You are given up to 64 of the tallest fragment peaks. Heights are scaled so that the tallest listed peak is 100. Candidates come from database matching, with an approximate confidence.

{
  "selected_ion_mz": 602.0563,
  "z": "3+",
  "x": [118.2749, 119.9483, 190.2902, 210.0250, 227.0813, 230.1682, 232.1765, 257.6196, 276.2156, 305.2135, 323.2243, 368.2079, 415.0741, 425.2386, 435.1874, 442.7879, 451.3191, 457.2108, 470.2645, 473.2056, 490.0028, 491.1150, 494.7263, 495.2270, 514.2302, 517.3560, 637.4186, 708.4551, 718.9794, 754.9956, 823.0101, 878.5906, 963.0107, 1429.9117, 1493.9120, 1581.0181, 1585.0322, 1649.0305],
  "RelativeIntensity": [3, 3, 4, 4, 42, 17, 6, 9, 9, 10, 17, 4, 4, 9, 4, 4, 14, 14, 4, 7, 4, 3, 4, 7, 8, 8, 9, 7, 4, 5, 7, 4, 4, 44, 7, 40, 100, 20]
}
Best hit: [+304.2071]-M[+15.9949]K[+304.2071]VLASVK[+304.2071] [high, 90%]
PTMs: a TMTpro tag on the N-terminus, oxidation on M1, a TMTpro tag on K2 and a TMTpro tag on K8 | Formula: C63[13C]21H149N13[15N]6O20S | Share of listed intensity explained: 9% | Cleavages seen: 4 of 7
Assignments:
- whole tag, 305.2135
- b(2)^2, 442.7879
- y(1), 451.3191
- y(3), 637.4186
- y(4), 708.4551

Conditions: Digestion: trypsin. The mass spectrometer was Orbitrap Exploris 480. Charge deconvolution was applied to those fragments whose charge was readable.